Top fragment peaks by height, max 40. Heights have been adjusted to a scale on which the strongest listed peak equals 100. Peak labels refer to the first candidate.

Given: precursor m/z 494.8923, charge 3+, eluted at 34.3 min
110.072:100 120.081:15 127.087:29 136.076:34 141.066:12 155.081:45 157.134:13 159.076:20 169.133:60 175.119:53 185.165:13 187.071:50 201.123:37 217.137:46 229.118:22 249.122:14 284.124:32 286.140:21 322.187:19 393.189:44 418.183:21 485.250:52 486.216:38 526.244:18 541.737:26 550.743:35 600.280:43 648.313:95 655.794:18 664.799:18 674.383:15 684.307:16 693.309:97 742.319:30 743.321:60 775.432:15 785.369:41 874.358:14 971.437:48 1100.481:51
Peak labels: y1 at 175.12 | y2 at 322.19 | y3 at 485.25 | y4 at 648.31 | y5 at 785.37 | y5++ at 393.19 | y7 at 971.44 | y8 at 1100.48 | y8++ at 550.74 | y9++ at 600.28 | y10++ at 664.80 | y11++ at 693.31 | b2 at 155.08 | b3 at 284.12 | b8++ at 418.18 | y8-H2O++ at 541.74 | y10-H2O++ at 655.79 | y11-H2O++ at 684.31 | a2 at 127.09 | internal GE-CO at 159.08 | internal GE at 187.07 | internal EV-CO at 201.12 | internal EV at 229.12 | internal GEV at 286.14 | imm. H at 110.07 | imm. F at 120.08 | imm. Y at 136.08
Proposed sequence: PGEVEGEHYYFR (prob. 99%)
Modified residues: none | Molecular formula: C68H91N17O21 | Mass error: -1.7 ppm | Intensity explained: 76% | Species: Paracoccus denitrificans | Observed mass: 1481.655 Da | Order taken from the database: G6-E7

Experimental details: The analysed material came from Paracoccus denitrificans SD1. Proteolytic enzyme: trypsin. Instrument and fragmentation method: Orbitrap Exploris 480, HCD.